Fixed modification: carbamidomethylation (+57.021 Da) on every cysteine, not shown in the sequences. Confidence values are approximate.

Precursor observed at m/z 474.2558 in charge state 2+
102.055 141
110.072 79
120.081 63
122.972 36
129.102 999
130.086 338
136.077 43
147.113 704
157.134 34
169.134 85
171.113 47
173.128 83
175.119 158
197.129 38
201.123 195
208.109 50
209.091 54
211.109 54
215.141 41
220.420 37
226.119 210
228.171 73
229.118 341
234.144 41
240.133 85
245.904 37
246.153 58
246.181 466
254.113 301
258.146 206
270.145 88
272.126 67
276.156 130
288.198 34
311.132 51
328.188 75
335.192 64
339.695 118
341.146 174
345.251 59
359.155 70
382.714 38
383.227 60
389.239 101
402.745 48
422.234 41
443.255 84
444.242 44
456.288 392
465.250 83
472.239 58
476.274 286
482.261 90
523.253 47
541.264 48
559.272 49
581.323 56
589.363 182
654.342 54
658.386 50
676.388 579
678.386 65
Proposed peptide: [+27.9949]-DKSISLEK
ID confidence: 90%
Other contenders: none found
Modified residues: formylation on the N-terminus; Molecular formula: C40H70N10O16; Organism: Saccharomyces cerevisiae; Measured neutral mass: 946.497 Da
Peak identities:
102.055 141 E immonium
110.072 79 unknown
120.081 63 unknown
122.972 36 unknown
129.102 999 y1-H2O
130.086 338 y1-NH3
136.077 43 unknown
147.113 704 y1
157.134 34 unknown
169.134 85 unknown
171.113 47 unknown
173.128 83 SI-CO internal
175.119 158 unknown
197.129 38 unknown
201.123 195 SI internal
208.109 50 unknown
209.091 54 unknown
211.109 54 unknown
215.141 41 unknown
220.420 37 unknown
226.119 210 unknown
228.171 73 unknown
229.118 341 unknown
234.144 41 unknown
240.133 85 unknown
245.904 37 unknown
246.153 58 unknown
246.181 466 unknown
254.113 301 b2-H2O
258.146 206 y2-H2O
270.145 88 unknown
272.126 67 b2
276.156 130 y2
288.198 34 unknown
311.132 51 unknown
328.188 75 unknown
335.192 64 unknown
339.695 118 unknown
341.146 174 b3-H2O
345.251 59 unknown
359.155 70 b3
382.714 38 unknown
383.227 60 unknown
389.239 101 y3
402.745 48 y7 2+
422.234 41 unknown
443.255 84 unknown
444.242 44 a4
456.288 392 unknown
465.250 83 p-H2O 2+
472.239 58 b4
476.274 286 y4
482.261 90 unknown
523.253 47 unknown
541.264 48 b5-H2O
559.272 49 b5
581.323 56 unknown
589.363 182 y5
654.342 54 b6-H2O
658.386 50 y6-H2O
676.388 579 y6
678.386 65 unknown

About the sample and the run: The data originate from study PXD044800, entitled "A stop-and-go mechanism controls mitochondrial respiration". The sample originates from Saccharomyces cerevisiae. The sample: material: mitochondria. The peptides come from proteins digested with trypsin. Mass spectrometer used: Orbitrap Exploris 480.